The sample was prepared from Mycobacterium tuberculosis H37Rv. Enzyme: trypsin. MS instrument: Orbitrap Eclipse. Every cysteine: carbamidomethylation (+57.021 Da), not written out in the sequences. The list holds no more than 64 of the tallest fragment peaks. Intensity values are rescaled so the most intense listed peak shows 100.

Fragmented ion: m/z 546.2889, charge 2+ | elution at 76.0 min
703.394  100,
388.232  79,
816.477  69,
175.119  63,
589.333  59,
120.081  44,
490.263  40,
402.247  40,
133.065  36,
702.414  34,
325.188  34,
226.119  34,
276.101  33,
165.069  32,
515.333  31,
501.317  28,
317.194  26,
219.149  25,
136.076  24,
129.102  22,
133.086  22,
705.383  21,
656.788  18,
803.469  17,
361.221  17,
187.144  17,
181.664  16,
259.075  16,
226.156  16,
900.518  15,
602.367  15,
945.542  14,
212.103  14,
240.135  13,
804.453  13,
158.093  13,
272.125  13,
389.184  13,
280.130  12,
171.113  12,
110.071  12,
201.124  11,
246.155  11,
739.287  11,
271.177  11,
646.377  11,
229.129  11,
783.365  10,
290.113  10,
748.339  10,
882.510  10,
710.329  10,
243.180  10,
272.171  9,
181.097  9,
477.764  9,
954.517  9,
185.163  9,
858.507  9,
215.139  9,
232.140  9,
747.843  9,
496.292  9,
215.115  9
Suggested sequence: M[+15.9949]QLGMIGLGR [99%]
Monoisotopic mass: 1090.5627 Da
Precursor mass error: +0.5 ppm
Neutral mass: 1090.563 Da
Stretches of unproven order: M1-Q2, G7-L8
Interpreted peaks:
- 175.119: y(1)
- 232.140: y(2)
- 402.247: y(4)
- 515.333: y(5)
- 646.377: y(6)
- 703.394: y(7)
- 816.477: y(8)
- 276.101: b(2)
- 389.184: b(3)
- 158.093: y(1)-NH3
- 215.115: y(2)-NH3
- 212.103: b(2)-CH4SO
- 259.075: b(2)-NH3
- 325.188: b(3)-CH4SO